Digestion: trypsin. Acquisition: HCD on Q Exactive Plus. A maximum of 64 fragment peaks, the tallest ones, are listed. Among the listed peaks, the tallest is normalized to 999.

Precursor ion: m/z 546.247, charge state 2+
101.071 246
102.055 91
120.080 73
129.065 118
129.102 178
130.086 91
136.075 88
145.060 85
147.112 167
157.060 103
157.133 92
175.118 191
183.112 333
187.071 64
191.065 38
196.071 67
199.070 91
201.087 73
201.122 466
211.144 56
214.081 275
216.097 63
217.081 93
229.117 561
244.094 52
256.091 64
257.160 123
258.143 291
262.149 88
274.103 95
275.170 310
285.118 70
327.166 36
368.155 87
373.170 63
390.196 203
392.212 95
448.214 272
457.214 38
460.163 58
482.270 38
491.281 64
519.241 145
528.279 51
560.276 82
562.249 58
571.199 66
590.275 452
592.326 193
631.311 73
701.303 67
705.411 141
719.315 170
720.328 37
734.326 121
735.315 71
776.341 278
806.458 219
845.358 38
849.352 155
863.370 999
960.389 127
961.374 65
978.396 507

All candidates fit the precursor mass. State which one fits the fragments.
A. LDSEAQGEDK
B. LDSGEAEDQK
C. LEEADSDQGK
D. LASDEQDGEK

B
Matched b and y ion counts: 6 for A, 11 for B, 4 for C and 2 for D.

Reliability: confident
Marked peaks: 101.071 is imm(Q), 102.055 is imm(E), 129.102 is y1-H2O, 130.086 is y1-NH3, 145.060 is internal SG, 147.112 is y1, 187.071 is internal GE, 201.087 is internal EA, 201.122 is a2, 229.117 is b2, 256.091 is internal SGE-H2O, 257.160 is y2-H2O, 258.143 is y2-NH3, 274.103 is internal SGE, 275.170 is y2, 373.170 is b4, 390.196 is y3, 519.241 is y4, 590.275 is y5, 701.303 is y6-H2O, 719.315 is y6, 776.341 is y7, 845.358 is y8-H2O, 863.370 is y8, 960.389 is y9-H2O, 961.374 is y9-NH3, 978.396 is y9